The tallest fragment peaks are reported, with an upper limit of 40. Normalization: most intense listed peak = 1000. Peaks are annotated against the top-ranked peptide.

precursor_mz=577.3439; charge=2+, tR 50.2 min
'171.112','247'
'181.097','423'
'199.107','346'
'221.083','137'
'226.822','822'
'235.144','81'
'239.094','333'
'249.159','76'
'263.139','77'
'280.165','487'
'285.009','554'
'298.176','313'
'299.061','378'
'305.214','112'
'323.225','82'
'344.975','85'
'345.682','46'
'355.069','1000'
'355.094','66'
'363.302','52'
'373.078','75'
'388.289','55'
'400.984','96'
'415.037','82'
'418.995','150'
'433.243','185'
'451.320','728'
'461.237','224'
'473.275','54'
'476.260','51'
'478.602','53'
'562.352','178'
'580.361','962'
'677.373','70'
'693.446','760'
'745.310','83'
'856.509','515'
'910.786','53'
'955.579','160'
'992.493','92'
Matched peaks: 451.32 [y1 +K(tmtpro)], 580.36 [y2 +E], 693.45 [y3 +I], 856.51 [y4 +Y], 298.18 [b3 +(ac)-IAA], 461.24 [b4 +Y], 562.35 [y2-H2O], 280.17 [b3-H2O], 433.24 [a4], 305.21 [tag ion]
Interpretation: (ac)-IAAYIEK(tmtpro) (prob. 95%)
Molecular formula: C48[13C]7H89N9[15N]2O15
Precursor error: +1.5 ppm
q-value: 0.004
Precursor neutral mass: 1152.673 Da

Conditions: Taxonomy: Bdellovibrio bacteriovorus HD100. Conditions of this sample: strain: HD100 and K-12 MG1655; material: cell pellet; genotype: wild type; medium: Ca/HEPES buffer. Protease used: trypsin. What were the spectra measured on? Orbitrap Fusion Lumos.